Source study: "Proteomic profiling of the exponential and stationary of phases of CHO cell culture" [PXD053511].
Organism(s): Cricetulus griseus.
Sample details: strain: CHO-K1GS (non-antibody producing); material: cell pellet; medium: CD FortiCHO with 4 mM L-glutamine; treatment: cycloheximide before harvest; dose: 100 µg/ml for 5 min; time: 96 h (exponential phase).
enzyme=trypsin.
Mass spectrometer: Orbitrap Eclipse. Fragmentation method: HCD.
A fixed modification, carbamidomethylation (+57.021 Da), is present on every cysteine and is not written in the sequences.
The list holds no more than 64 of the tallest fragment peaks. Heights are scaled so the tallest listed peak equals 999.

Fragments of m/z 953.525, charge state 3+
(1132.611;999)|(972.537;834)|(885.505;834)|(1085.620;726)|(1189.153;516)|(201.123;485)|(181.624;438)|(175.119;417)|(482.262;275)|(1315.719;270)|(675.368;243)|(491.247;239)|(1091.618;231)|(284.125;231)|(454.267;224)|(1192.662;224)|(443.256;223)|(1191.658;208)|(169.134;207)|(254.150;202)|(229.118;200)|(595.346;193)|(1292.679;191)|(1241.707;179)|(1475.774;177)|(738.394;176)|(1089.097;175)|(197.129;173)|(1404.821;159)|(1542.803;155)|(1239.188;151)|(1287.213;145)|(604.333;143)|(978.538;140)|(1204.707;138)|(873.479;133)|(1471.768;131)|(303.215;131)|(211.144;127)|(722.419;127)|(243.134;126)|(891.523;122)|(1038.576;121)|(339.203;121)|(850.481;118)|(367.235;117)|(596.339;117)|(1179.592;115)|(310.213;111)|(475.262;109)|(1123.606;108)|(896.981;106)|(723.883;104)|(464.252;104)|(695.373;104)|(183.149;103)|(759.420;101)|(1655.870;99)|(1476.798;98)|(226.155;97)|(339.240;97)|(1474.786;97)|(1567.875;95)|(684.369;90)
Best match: DLGPVISTGLLHLADDGVLSPLALTEGGK
Estimated confidence: very high, 99%
Not ruled out: nothing close
Modifications: none | Molecular formula: C127H212N32O42 | Matched intensity: 63% | Backbone bonds with an ion: 16 of 28 | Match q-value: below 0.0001 | Species: Cricetulus griseus | Observed mass: 2857.553 Da | Order not shown by the fragments: D1-L2, P4-V5, G9-L11, H12-L13, G17-V18, P21-L22, T25-K29
Peak annotations:
| m/z | ion |
|---|---|
| 169.13 | int PV-CO |
| 183.15 | int PL-CO |
| 197.13 | int PV |
| 201.12 | a2 |
| 211.14 | int PL |
| 229.12 | b2 |
| 254.15 | int GPV |
| 310.21 | int PVI |
| 367.24 | int LGPV |
| 443.26 | y9²⁺ |
| 454.27 | a5 |
| 464.25 | b5-H2O |
| 482.26 | b5 |
| 491.25 | y5 |
| 595.35 | b6 |
| 604.33 | y6 |
| 675.37 | y7 |
| 885.51 | y9 |
| 896.98 | y18²⁺ |
| 972.54 | y10 |
| 1038.58 | y21²⁺ |
| 1085.62 | y11 |
| 1089.10 | y22²⁺ |
| 1123.61 | y23-H2O²⁺ |
| 1132.61 | y23²⁺ |
| 1189.15 | y24²⁺ |
| 1241.71 | y13 |
| 1287.21 | y26²⁺ |
| 1315.72 | y27²⁺ |
| 1471.77 | y15 |
| 1542.80 | y16 |